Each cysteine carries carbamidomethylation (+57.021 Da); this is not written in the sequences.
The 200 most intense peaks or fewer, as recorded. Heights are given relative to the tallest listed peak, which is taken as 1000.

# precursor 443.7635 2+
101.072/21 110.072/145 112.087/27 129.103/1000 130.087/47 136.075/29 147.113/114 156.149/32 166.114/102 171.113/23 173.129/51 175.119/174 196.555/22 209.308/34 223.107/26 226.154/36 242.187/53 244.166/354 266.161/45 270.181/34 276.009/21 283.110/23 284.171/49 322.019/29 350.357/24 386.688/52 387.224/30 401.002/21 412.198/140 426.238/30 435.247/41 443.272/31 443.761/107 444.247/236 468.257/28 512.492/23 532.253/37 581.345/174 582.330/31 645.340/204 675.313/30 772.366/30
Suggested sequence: LKLTM(ox)HK
Posterior probability: 0.90
Modifications: oxidation on M5 | Formula: C39H71N11O10S | Calculated mass: 885.5106 Da | Precursor error: +2.1 ppm | Backbone bonds with an ion: 5 of 6 | Order not fixed by the main ion series: T4-M5
Assigned peaks:
110.07,imm(H)
129.10,y1-H2O+
130.09,y1-NH3+
147.11,y1+
242.19,b2+
266.16,y2-H2O+
284.17,y2+
387.22,y6++
435.25,p-NH3++
443.76,p++
468.26,y4-CH4SO+
532.25,y4+
581.35,y5-CH4SO+
645.34,y5+

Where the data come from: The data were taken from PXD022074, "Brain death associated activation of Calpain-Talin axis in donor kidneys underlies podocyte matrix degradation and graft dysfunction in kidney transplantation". Material from Homo sapiens was analysed. Conditions of this sample: run type: fraction series; material: kidney cortex biopsy, pooled; fraction: gel slice 07. Protease: trypsin. Measurements were performed with Q Exactive HF as the instrument.